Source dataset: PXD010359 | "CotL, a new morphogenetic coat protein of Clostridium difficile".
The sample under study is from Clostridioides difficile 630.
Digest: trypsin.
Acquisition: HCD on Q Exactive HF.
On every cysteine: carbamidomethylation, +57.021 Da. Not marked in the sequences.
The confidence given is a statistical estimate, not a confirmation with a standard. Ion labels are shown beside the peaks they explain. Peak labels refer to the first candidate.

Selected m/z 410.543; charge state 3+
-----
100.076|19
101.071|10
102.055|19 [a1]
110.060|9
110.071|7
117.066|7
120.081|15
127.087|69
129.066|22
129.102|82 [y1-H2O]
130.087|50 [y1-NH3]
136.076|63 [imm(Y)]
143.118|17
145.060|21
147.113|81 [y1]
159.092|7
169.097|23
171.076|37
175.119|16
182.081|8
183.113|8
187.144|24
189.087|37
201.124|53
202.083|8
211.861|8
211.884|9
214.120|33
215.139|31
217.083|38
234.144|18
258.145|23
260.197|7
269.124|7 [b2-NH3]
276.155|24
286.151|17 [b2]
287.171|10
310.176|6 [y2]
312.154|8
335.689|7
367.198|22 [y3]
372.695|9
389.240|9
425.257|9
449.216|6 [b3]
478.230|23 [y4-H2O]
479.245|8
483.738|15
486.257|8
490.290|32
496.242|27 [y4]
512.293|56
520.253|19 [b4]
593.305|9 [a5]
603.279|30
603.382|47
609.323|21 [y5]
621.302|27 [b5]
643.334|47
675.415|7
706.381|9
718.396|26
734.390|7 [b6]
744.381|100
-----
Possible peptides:
#1 ERYATLEGYK, 0.99
PTMs: none
Formula: C55H84N14O18
Calculated mass: 1228.6088 Da
Share of listed intensity explained: 32%
Backbone bonds with an ion: 8 of 9
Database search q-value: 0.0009
Protein match: Glycogen synthase (glgA, Q18A79)
Position in protein: 149-158
Precursor neutral mass: 1228.607 Da